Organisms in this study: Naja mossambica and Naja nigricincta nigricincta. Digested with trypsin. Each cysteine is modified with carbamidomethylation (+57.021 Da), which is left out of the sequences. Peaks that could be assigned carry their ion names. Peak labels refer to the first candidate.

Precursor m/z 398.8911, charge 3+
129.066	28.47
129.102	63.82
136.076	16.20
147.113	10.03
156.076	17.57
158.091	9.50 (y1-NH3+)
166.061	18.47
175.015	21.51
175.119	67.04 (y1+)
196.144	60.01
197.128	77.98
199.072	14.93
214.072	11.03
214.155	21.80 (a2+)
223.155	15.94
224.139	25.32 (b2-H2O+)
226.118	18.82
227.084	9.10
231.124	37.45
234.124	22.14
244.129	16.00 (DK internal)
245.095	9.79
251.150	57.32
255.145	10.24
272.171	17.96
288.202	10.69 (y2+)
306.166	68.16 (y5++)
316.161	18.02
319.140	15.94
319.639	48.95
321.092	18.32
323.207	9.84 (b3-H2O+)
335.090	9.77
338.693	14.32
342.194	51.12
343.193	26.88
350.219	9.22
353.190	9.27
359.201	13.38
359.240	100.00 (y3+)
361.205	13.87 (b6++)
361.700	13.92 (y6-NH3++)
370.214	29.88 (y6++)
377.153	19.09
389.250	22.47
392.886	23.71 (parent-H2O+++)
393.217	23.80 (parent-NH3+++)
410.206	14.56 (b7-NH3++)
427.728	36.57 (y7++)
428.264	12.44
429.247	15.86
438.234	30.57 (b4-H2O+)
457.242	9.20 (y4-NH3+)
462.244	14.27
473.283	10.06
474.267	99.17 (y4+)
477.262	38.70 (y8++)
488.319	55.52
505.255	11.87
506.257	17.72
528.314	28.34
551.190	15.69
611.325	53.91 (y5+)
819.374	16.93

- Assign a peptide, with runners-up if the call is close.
  QIVDKHN[Deamidated]ALR
Conf.: 99%

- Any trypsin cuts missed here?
  1, namely after K5.

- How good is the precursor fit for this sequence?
  -0.2 ppm, based on a calculated m/z of 398.8912.

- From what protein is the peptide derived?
  ShKT domain-containing protein (A0A8C7E3S7, Naja naja), residues 36 to 45; number of other genes with the same peptide: 1.

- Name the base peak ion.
  The ion at m/z 359.240 is y3+, corresponding to the last 3 residues (ALR), charge 1+.